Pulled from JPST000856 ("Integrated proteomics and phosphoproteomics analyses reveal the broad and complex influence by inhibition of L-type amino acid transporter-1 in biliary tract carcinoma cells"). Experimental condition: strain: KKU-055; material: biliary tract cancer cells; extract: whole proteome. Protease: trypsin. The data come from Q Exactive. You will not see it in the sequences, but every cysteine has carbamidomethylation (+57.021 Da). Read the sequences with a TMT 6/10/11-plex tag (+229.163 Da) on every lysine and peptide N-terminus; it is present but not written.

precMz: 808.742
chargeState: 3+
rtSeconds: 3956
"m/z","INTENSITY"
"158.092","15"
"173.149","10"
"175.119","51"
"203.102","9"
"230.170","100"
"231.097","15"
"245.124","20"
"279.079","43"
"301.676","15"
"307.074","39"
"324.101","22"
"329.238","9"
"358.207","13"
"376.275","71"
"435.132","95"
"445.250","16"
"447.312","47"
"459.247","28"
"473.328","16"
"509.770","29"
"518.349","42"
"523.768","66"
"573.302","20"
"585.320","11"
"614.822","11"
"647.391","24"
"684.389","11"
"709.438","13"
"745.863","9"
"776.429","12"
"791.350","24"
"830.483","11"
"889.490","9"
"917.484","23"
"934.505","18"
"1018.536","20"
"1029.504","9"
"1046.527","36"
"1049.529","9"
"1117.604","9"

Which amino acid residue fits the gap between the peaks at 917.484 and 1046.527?
The residue mass of glutamate (E) is 129.043, which matches the gap of 129.043.

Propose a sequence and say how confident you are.
RSEVSEEVTEN[Deamidated]GTEEAAK [0.99]

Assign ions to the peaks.
mz,ion
203.102,internal TE-CO
230.170,intact tag
231.097,internal TE
301.676,b3++
376.275,y1
447.312,y2
459.247,b6++
518.349,y3
523.768,b7++
573.302,b8++
585.320,b3-NH3
614.822,b9-H2O++
647.391,y4
684.389,b4-NH3
745.863,b11++
776.429,y5
889.490,a6
917.484,b6
934.505,y7
1018.536,a7
1029.504,b7-NH3
1046.527,b7
1049.529,y8

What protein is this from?
DNA-directed RNA polymerase I subunit RPA43 (POLR1F, Q3B726), residues 207 to 224.

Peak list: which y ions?
y1, y2, y3, y4, y5, y7 and y8.

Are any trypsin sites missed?
Total missed: 1 (after R1).

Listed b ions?
b3, b6, b7, b8 and b11.